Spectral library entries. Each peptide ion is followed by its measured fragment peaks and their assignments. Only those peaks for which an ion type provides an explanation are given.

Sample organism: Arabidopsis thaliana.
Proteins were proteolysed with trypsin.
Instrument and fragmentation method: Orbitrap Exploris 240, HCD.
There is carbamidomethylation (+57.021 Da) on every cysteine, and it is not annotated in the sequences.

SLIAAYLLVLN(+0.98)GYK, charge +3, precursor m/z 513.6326
(129.103, 87) <y1-H2O>; (130.087, 48) <y1-NH3>; (136.076, 87) <imm. Y>; (147.114, 55) <y1>; (173.129, 100) <a2>; (201.123, 41) <b2>; (306.146, 13) <int. AAY>; (310.176, 13) <y2>; (367.201, 17) <y3>; (456.284, 14) <b5>;
(482.226, 58) <y4>; (595.310, 43) <y5>; (694.380, 49) <y6>; (807.466, 31) <y7>
Confidence: very high